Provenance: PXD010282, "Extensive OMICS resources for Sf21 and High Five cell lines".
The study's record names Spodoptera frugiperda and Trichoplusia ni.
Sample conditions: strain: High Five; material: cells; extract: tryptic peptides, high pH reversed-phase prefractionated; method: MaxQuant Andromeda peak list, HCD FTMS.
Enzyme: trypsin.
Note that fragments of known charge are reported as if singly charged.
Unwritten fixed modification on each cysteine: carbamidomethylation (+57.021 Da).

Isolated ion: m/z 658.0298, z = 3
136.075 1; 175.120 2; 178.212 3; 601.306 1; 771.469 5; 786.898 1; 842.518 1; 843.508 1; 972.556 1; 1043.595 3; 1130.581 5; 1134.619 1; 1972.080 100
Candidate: RREPWLYEAPTTALLR
Probability: 90%
Mods: none
Calculated mass: 1971.0690 Da
Explained intensity: 92%
Bonds covered: 4 of 15
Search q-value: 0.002
Precursor neutral mass: 1971.068 Da
Residues the ladder does not order: R1-L6, Y7-E8, P10-L15
Marked peaks: 136.075: imm. Y; 175.120: y1; 601.306: b9^2; 771.469: y7; 842.518: y8; 1130.581: b8; 1134.619: y10; 1972.080: parent